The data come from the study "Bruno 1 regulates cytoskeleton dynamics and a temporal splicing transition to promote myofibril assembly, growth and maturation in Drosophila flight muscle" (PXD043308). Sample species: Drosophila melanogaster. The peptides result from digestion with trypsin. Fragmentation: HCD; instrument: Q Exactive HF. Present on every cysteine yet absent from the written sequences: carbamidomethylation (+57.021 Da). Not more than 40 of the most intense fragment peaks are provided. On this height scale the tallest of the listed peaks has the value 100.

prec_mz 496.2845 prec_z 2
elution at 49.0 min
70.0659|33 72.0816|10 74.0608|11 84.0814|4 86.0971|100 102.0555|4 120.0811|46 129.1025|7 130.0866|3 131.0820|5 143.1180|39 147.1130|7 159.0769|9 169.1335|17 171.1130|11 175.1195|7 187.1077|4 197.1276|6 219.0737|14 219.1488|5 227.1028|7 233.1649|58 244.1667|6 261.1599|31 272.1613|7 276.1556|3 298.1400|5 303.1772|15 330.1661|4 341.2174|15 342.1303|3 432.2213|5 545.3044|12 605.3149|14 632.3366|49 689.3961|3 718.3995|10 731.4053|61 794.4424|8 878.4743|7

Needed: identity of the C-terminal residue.
The residue is arginine (R).

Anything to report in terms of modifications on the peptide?
No modifications to list.

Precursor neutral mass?
Using (m/z − 1.00728) × 2, the mass is 990.554 Da.

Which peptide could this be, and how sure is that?
1) LFVSLEQR (confidence 99%)

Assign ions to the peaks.
ion	m/z
imm(L/I)	86.0971
y6	731.4053
a2	233.1649
y5	632.3366
imm(F)	120.0811
b2	261.1599
y2	303.1772
y4	545.3044
imm(V)	72.0816
y1	175.1195
y7	878.4743
y3	432.2213
int. SLE	330.1661
int. VS	187.1077
imm(E)	102.0555

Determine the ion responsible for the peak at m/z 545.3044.
m/z 545.3044 is identified as y4, representing the last 4 residues (LEQR), charge 1+.

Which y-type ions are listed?
y1, y2, y3, y4, y5, y6 and y7.

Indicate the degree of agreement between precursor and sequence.
m/z (calc) = 496.2822; error = +4.7 ppm.